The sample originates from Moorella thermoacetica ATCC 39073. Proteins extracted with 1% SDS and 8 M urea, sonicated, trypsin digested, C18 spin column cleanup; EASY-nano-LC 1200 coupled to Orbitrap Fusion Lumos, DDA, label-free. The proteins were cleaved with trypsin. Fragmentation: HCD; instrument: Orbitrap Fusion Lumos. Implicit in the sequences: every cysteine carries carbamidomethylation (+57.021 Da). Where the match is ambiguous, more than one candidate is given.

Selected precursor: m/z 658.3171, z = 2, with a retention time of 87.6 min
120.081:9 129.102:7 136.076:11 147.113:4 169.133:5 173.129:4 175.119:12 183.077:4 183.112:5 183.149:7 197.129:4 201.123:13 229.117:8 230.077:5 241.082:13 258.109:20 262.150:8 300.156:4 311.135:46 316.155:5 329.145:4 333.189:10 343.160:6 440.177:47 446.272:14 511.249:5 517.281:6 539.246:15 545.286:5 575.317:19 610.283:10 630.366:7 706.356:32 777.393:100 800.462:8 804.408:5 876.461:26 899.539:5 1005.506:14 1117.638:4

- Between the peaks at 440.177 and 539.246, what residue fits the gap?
  The step is 99.069; valine (V) has residue mass 99.068 and matches it.

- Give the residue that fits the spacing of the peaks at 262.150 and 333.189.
  The difference is 71.039, which corresponds to alanine (A), residue mass 71.037.

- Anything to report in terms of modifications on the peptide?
  Yes. The peptide carries the following: cyclisation to pyroglutamate on the N-terminus.

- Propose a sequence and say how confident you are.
  [-17.0265]-QAQEVAMEIASR
ID confidence: 99%

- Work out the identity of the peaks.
  175.119,y1
262.150,y2
333.189,y3
446.272,y4
575.317,y5
706.356,y6
777.393,y7
876.461,y8
1005.506,y9
183.077,b2
311.135,b3
440.177,b4
539.246,b5
610.283,b6
511.249,a5
201.123,int. EV-CO
229.117,int. EV
258.109,int. QE
300.156,int. EVA
329.145,int. AQE

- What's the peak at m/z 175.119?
  The peak at m/z 175.119 is the ion y1, which here means the last residue (R), charge 1+.